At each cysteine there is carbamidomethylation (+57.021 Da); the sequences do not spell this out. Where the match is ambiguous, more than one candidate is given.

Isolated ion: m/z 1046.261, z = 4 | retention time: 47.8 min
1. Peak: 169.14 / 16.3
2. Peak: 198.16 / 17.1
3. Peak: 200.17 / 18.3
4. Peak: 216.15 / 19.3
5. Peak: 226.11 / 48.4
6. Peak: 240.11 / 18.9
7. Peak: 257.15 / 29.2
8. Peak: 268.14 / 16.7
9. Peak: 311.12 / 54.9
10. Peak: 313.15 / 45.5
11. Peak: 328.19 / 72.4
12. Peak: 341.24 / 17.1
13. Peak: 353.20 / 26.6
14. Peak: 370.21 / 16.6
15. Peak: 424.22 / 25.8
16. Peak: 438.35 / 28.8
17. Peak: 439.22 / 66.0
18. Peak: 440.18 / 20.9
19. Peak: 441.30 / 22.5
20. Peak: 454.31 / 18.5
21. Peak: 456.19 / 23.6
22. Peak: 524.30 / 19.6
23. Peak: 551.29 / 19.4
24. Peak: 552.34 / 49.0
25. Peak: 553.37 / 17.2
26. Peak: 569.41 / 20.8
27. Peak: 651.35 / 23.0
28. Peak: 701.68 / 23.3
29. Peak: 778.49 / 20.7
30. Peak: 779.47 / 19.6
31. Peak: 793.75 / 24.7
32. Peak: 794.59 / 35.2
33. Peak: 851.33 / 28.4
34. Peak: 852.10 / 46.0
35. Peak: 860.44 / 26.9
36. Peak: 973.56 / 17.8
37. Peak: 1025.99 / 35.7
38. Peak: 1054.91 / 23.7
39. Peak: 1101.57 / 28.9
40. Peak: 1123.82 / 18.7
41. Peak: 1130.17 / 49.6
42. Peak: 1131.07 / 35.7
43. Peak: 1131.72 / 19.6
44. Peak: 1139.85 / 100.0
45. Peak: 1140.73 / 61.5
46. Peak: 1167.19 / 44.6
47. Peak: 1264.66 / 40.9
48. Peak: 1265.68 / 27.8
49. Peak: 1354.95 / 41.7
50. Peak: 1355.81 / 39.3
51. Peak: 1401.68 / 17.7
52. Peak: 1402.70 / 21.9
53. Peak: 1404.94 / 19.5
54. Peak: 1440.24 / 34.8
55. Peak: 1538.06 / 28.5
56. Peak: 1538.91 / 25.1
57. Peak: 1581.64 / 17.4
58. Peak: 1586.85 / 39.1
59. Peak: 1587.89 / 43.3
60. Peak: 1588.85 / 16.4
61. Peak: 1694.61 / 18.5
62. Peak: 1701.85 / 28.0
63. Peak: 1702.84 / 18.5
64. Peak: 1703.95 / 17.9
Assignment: QAQQIVQPQSPVAVSQSKPGCFDN[Deamidated]GKHYQINQQWER [0.85]
Chemical formula: C181H277N55O58S; Calculated mass: 4181.0137 Da; Share of listed intensity explained: 48%; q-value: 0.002; Protein match: Fibronectin (Fn1, P11276); Residues: 33-68; Species: Mus musculus; Precursor neutral mass: 4181.015 Da
Interpreted peaks: 200.17 = b2+, 311.12 = b3-NH3+, 328.19 = b3+, 439.22 = b4-NH3+, 440.18 = b4-NH3+ 13C, 456.19 = b4+, 551.29 = b5-H2O+ or y8++, 552.34 = b5-NH3+, 553.37 = b5-NH3+ 13C, 569.41 = b5+, 651.35 = b6-NH3+, 701.68 = y10++, 778.49 = b7-H2O+, 860.44 = y6+, 973.56 = y7+, 1054.91 = y27+++, 1101.57 = y8+, 1139.85 = y18++, 1264.66 = y9+, 1265.68 = y9+ 13C, 1354.95 = y22++, 1401.68 = y10+, 1538.06 = y26++, 1581.64 = y27++, 1586.85 = y12+, 1587.89 = y12+ 13C, 1701.85 = y13+, 1702.84 = y13+ 13C

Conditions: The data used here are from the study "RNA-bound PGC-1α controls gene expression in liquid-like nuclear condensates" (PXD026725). Taxonomy: Mus musculus. Digestion was done with trypsin. Low-resolution MS/MS; allow 0.5 m/z on fragment masses.